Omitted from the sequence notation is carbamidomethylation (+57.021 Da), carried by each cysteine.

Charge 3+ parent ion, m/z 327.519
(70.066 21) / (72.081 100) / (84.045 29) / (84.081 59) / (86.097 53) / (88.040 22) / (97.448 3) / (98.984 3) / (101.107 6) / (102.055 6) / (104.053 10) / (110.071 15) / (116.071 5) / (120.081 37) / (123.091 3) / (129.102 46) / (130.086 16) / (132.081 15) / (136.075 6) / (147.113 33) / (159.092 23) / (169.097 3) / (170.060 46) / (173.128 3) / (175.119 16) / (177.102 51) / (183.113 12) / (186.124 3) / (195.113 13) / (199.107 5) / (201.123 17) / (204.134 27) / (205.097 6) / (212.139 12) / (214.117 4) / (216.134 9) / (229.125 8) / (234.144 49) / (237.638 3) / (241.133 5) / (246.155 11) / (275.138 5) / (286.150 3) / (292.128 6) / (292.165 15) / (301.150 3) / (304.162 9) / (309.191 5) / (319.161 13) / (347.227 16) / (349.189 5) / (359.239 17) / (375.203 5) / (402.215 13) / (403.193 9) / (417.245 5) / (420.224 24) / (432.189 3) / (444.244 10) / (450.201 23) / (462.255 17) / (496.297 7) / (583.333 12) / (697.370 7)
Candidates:
1. KYQVDLSK, 99%
Chemical formula: C44H73N11O14
Intensity explained: 52%
Bond coverage: 6 of 7
Peak annotations:
(70.066 21) "?" / (72.081 100) "immonium V" / (84.045 29) "immonium Q-NH3" / (84.081 59) "immonium K-NH3" / (86.097 53) "immonium L/I" / (88.040 22) "immonium D" / (97.448 3) "?" / (98.984 3) "?" / (101.107 6) "a1" / (102.055 6) "?" / (104.053 10) "?" / (110.071 15) "?" / (116.071 5) "?" / (120.081 37) "?" / (123.091 3) "?" / (129.102 46) "y1-H2O" / (130.086 16) "y1-NH3" / (132.081 15) "?" / (136.075 6) "immonium Y" / (147.113 33) "y1" / (159.092 23) "?" / (169.097 3) "?" / (170.060 46) "?" / (173.128 3) "?" / (175.119 16) "?" / (177.102 51) "?" / (183.113 12) "?" / (186.124 3) "?" / (195.113 13) "?" / (199.107 5) "?" / (201.123 17) "?" / (204.134 27) "?" / (205.097 6) "?" / (212.139 12) "?" / (214.117 4) "?" / (216.134 9) "y2-H2O" / (229.125 8) "?" / (234.144 49) "y2" / (237.638 3) "?" / (241.133 5) "?" / (246.155 11) "?" / (275.138 5) "b2-NH3" / (286.150 3) "?" / (292.128 6) "?" / (292.165 15) "b2" / (301.150 3) "?" / (304.162 9) "?" / (309.191 5) "?" / (319.161 13) "?" / (347.227 16) "y3" / (349.189 5) "?" / (359.239 17) "?" / (375.203 5) "?" / (402.215 13) "b3-H2O" / (403.193 9) "b3-NH3" / (417.245 5) "?" / (420.224 24) "b3" / (432.189 3) "?" / (444.244 10) "y4-H2O" / (450.201 23) "?" / (462.255 17) "y4" / (496.297 7) "?" / (583.333 12) "?" / (697.370 7) "?"

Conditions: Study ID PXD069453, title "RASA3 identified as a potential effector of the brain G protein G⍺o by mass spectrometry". The biological source of the sample is Mus musculus. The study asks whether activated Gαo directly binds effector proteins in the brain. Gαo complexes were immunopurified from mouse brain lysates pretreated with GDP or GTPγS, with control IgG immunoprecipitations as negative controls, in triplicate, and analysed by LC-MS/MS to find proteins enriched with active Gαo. Sample details: material: whole brain lysate immunoprecipitate; treatment: anti-Gαo IP, GDP; dose: 100 µM nucleotide; extract: gel plug in-gel tryptic digest. For digestion, trypsin was used. Spectra were recorded on Q Exactive Plus using HCD fragmentation.